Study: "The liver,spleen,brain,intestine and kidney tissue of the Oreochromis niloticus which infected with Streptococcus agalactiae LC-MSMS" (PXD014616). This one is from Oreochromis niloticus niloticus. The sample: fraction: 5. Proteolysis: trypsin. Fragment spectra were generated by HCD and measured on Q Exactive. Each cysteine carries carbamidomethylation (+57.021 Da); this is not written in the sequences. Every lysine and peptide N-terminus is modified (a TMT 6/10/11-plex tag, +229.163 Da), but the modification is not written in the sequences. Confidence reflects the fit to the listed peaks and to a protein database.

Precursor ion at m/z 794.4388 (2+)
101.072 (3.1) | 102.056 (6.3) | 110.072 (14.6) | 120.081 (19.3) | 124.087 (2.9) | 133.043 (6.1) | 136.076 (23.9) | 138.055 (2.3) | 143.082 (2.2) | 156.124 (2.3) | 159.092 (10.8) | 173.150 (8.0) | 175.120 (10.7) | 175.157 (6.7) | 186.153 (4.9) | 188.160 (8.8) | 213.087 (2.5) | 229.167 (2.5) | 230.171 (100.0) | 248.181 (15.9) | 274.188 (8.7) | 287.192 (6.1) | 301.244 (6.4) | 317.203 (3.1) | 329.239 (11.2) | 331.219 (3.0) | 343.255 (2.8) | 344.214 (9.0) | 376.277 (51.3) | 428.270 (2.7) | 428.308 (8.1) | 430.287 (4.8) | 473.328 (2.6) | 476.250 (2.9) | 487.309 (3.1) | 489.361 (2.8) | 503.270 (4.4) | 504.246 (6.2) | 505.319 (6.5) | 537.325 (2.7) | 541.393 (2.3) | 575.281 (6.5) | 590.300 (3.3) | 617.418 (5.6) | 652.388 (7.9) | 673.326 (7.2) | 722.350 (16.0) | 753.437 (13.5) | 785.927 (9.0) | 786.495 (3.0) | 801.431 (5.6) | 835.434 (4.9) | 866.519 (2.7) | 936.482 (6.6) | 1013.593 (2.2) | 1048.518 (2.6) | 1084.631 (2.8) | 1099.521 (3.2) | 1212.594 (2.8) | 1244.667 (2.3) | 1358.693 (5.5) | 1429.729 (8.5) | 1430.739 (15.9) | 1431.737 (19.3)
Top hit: NCAFITFEK, confident, 99%
Elemental formula: C67[13C]8H116N14[15N]2O19S; Calculated mass: 1586.8532 Da; Precursor error: +6.2 ppm; Order not fixed by the main ion series: none
Ions assigned:
- y1, 376.277
- y2, 505.319
- y3, 652.388
- y4, 753.437
- y5, 866.519
- y6, 1013.593
- y7, 1084.631
- y8, 1244.667
- b1, 344.214
- b2, 504.246
- b3, 575.281
- b4, 722.350
- b5, 835.434
- b6, 936.482
- b8, 1212.594
- y2-H2O, 487.309
- a2, 476.250
- precursor-NH3 2+, 785.927
- immonium E, 102.056
- immonium F, 120.081
- immonium C(cam), 133.043
- cleaved tag, 230.171